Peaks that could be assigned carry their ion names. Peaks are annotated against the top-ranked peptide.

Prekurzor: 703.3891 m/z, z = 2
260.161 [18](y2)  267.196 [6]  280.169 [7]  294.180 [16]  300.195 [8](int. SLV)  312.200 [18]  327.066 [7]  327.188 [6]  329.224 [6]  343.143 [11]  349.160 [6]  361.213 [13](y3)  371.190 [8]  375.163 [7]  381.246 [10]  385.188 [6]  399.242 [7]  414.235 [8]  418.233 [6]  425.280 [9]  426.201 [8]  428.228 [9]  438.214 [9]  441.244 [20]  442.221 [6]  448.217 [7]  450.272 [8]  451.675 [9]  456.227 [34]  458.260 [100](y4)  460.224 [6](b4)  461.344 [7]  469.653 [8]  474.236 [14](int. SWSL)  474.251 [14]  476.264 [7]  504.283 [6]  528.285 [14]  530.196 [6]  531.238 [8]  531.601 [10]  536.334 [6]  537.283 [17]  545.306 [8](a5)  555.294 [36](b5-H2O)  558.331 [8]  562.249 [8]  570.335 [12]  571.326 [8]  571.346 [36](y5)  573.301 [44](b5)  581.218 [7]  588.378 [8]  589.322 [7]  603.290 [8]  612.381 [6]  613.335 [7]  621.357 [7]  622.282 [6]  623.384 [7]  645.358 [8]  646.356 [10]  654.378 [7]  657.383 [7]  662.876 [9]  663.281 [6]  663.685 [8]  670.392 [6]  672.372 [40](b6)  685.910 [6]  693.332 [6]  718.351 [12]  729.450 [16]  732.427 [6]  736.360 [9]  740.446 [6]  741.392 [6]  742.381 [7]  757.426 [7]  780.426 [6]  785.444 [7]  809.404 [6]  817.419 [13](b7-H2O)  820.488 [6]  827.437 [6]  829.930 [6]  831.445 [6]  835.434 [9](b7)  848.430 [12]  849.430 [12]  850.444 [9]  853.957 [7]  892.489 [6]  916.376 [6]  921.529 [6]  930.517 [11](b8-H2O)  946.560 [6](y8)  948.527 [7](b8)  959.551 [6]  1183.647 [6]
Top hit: VSWSLVYLPTIQ
Reliability: firm
Formula: C68H104N14O18; Calculated mass: 1404.7653 Da; Explained intensity: 34%; Bond coverage: 7 of 11; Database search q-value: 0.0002; Precursor neutral mass: 1404.764 Da; Cleavage: one end was not made by the enzyme

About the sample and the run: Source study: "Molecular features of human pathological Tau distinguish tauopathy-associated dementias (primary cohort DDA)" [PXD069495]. Sample origin: Homo sapiens. Experimental condition: material: cerebral cortex; clinical group: chronic traumatic encephalopathy; extract: sarkosyl-insoluble fraction. The sample was digested using trypsin. The mass spectrometer was timsTOF Pro.